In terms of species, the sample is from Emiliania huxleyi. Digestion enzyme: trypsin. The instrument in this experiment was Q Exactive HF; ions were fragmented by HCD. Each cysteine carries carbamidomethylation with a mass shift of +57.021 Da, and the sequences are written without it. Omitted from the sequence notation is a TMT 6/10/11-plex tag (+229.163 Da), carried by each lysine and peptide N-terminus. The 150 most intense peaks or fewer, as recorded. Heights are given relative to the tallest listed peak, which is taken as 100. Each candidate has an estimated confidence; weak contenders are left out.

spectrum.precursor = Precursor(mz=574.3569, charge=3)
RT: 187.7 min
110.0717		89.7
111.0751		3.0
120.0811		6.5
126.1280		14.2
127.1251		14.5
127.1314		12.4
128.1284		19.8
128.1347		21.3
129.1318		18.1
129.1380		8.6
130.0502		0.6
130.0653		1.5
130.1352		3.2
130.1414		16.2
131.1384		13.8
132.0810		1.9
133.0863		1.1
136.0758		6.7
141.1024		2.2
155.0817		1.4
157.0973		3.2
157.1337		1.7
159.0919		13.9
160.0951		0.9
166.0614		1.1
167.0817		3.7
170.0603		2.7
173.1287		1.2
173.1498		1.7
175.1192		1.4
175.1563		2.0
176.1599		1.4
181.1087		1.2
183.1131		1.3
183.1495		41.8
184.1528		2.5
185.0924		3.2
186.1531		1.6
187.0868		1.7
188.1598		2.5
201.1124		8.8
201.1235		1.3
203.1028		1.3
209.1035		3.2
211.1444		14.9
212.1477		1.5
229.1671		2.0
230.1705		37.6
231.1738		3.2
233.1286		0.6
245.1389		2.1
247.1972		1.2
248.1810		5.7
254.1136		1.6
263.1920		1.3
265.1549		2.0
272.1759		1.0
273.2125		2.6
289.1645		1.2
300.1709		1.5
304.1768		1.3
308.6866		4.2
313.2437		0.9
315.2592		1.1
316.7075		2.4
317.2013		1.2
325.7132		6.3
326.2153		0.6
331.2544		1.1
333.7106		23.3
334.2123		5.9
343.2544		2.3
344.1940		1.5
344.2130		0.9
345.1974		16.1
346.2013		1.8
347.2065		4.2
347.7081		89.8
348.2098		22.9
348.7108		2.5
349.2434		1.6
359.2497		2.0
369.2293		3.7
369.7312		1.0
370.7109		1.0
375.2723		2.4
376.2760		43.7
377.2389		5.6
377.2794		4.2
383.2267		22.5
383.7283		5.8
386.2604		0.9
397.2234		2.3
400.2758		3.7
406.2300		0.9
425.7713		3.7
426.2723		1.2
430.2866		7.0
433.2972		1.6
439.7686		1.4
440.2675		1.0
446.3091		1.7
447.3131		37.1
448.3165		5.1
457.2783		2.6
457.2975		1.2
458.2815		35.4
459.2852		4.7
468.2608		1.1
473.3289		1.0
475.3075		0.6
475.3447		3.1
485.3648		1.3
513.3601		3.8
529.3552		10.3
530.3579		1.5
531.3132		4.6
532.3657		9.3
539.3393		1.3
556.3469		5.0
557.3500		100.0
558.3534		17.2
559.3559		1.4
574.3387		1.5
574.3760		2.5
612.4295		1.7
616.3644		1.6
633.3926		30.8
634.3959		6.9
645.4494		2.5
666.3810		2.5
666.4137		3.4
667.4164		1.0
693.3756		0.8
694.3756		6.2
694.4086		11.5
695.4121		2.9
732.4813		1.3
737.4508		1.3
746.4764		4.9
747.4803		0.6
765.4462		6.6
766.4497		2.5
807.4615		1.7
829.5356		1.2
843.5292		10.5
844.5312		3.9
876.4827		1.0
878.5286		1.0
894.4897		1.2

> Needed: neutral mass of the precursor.
In daltons, 1720.049, from (m/z − 1.00728) × 3.

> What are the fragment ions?
376.2760: y_1 +K | 447.3131: y_2 +A | 633.3926: y_3 +W | 317.2013: y_3(2+) | 746.4764: y_4 +L | 843.5292: y_5 +P | 345.1974: b_1 +D | 458.2815: b_2 +L | 557.3500: b_3 +V | 694.4086: b_4 +H | 347.7081: b_4(2+) | 765.4462: b_5 +A | 383.2267: b_5(2+) | 878.5286: b_6 +I | 439.7686: b_6(2+) | 359.2497: y_1-NH3 | 616.3644: y_3-NH3 | 308.6866: y_3-NH3(2+) | 539.3393: b_3-H2O | 430.2866: a_2 | 529.3552: a_3 | 666.4137: a_4 | 737.4508: a_5 | 181.1087: internal HA-CO | 183.1495: internal IP-CO | 209.1035: internal HA | 211.1444: internal IP | 272.1759: internal LW-CO | 300.1709: internal LW | 397.2234: internal PLW | 468.2608: internal PLWA | 110.0717: H immonium | 159.0919: W immonium | 230.1705: whole tag | 126.1280: reporter | 127.1251: reporter | 127.1314: reporter | 128.1284: reporter | 128.1347: reporter | 129.1318: reporter | 129.1380: reporter | 130.1352: reporter | 130.1414: reporter | 131.1384: reporter | 111.0751: H immonium+i | 160.0951: W immonium+i | 184.1528: internal IP-CO+i | 212.1477: internal IP+i | 231.1738: whole tag+i | 346.2013: b_1+i | 348.2098: b_4(2+)+i | 348.7108: b_4(2+)+2i | 377.2794: y_1+i | 383.7283: b_5(2+)+i | 440.2675: b_6(2+)+i | 448.3165: y_2+i | 459.2852: b_2+i | 530.3579: a_3+i | 558.3534: b_3+i | 559.3559: b_3+2i | 634.3959: y_3+i | 667.4164: a_4+i | 695.4121: b_4+i | 747.4803: y_4+i | 766.4497: b_5+i | 844.5312: y_5+i

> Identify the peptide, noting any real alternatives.
1) DLVHAIPLWAK | 0.99

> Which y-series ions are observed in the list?
y1, y2, y3, y4 and y5.

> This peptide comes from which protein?
Aconitate hydratase B (EHUX00137_LOCUS14710, A0A7S3W9P0), residues 647 to 657; it is shared, with other genes numbering 1.

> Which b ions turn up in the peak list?
b1, b2, b3, b4, b5 and b6.